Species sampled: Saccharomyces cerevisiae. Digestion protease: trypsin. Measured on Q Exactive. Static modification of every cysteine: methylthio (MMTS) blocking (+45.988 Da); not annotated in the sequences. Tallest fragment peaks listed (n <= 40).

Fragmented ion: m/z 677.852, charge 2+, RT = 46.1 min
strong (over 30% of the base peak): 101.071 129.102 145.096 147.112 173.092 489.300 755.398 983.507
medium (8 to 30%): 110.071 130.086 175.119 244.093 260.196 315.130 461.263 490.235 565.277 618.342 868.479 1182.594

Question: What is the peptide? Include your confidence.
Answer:
* TAAQDIHETQLK, probability 99%

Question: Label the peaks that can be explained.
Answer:
* 147.112 = y1 +K
* 260.196 = y2 +L
* 489.300 = y4 +TQ
* 618.342 = y5 +E
* 755.398 = y6 +H
* 868.479 = y7 +I
* 983.507 = y8 +D
* 1182.594 = y10 +AQ
* 173.092 = b2 +TA
* 129.102 = y1-H2O
* 130.086 = y1-NH3
* 145.096 = a2
* 244.093 = internal QD
* 315.130 = internal AQD
* 101.071 = Q immonium
* 110.071 = H immonium

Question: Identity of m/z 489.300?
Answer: The peak at m/z 489.300 is the ion y4, which here means the last 4 residues (TQLK), charge 1+.

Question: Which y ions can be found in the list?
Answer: y1, y2, y4, y5, y6, y7, y8 and y10.

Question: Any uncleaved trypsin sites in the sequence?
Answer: The peptide contains none.

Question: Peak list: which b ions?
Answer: b2.